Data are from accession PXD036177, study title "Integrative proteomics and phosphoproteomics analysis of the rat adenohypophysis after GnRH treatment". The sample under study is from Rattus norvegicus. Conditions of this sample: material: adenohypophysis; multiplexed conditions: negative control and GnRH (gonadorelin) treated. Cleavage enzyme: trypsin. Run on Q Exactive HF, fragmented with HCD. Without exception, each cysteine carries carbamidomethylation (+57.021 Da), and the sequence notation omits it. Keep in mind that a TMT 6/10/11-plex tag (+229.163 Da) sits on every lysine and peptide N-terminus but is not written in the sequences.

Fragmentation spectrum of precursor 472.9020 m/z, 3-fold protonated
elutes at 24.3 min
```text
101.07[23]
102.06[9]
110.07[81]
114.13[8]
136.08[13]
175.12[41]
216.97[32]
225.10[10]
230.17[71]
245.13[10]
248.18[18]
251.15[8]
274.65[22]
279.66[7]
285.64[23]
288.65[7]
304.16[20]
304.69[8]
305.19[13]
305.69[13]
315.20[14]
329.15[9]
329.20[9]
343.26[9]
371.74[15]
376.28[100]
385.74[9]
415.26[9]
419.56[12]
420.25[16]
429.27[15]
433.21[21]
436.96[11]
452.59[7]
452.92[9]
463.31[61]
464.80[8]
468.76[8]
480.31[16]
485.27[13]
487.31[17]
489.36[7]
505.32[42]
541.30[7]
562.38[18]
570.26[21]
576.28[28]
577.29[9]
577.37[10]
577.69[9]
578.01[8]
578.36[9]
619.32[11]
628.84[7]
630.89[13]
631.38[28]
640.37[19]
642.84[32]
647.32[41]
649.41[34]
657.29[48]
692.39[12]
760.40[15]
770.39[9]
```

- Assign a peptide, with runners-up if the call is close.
  * WCALSHQ(deam)ER (99%)

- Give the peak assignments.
  102.06 [immonium E], 110.07 [immonium H], 175.12 [y1], 230.17 [tag ion], 285.64 [y4(2+)], 304.16 [y2], 329.15 [y5(2+)], 433.21 [y3], 570.26 [y4], 576.28 [b2], 619.32 [a3], 647.32 [b3], 657.29 [y5], 760.40 [b4], 770.39 [y6]

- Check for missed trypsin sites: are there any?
  There are none.

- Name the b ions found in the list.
  b2, b3 and b4.